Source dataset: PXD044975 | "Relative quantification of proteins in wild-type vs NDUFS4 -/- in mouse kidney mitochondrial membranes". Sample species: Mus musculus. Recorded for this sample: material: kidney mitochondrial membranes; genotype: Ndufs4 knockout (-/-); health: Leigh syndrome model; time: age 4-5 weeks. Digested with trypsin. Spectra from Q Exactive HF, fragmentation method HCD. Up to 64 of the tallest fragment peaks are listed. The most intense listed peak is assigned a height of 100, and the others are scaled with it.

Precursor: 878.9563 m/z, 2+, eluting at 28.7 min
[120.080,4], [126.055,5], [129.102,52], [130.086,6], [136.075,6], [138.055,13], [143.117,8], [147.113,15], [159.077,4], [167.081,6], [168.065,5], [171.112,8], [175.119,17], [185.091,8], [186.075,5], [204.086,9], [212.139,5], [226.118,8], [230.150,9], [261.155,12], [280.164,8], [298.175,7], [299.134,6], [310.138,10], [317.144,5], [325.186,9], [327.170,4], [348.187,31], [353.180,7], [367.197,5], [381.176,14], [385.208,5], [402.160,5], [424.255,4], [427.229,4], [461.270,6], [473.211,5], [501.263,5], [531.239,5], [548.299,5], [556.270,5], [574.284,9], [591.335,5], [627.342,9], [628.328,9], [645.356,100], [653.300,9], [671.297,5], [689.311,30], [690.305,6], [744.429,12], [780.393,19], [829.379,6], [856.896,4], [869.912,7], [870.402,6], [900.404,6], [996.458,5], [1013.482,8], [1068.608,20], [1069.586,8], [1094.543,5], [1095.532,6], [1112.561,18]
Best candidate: ASGTKEDPNLVPSISNK, 0.99
Mods: none
Error: -1.3 ppm
Matched intensity: 68%
Order not fixed by the main ion series: A1-S2, G3-T4, K5-E6, P8-N9
Assignments:
[120.080,4] "n/a", [126.055,5] "n/a", [129.102,52] "y(1)-H2O", [130.086,6] "y(1)-NH3", [136.075,6] "n/a", [138.055,13] "n/a", [143.117,8] "n/a", [147.113,15] "y(1)", [159.077,4] "b(2)", [167.081,6] "internal PS-H2O", [168.065,5] "n/a", [171.112,8] "n/a", [175.119,17] "n/a", [185.091,8] "internal PS", [186.075,5] "n/a", [204.086,9] "n/a", [212.139,5] "internal TK-H2O", [226.118,8] "n/a", [230.150,9] "internal TK", [261.155,12] "y(2)", [280.164,8] "internal PSI-H2O", [298.175,7] "internal PSI", [299.134,6] "b(4)-H2O", [310.138,10] "n/a", [317.144,5] "b(4)", [325.186,9] "internal PNL", [327.170,4] "n/a", [348.187,31] "y(3)", [353.180,7] "n/a", [367.197,5] "n/a", [381.176,14] "n/a", [385.208,5] "internal PSIS", [402.160,5] "n/a", [424.255,4] "internal PNLV", [427.229,4] "b(5)-H2O", [461.270,6] "y(4)", [473.211,5] "n/a", [501.263,5] "n/a", [531.239,5] "n/a", [548.299,5] "y(5)", [556.270,5] "b(6)-H2O", [574.284,9] "b(6)", [591.335,5] "n/a", [627.342,9] "y(6)-H2O", [628.328,9] "y(6)-NH3", [645.356,100] "y(6)", [653.300,9] "n/a", [671.297,5] "b(7)-H2O", [689.311,30] "b(7)", [690.305,6] "n/a", [744.429,12] "y(7)", [780.393,19] "n/a", [829.379,6] "n/a", [856.896,4] "n/a", [869.912,7] "n/a", [870.402,6] "n/a", [900.404,6] "b(9)", [996.458,5] "b(10)-NH3", [1013.482,8] "b(10)", [1068.608,20] "y(10)", [1069.586,8] "n/a", [1094.543,5] "b(11)-H2O", [1095.532,6] "b(11)-NH3", [1112.561,18] "b(11)"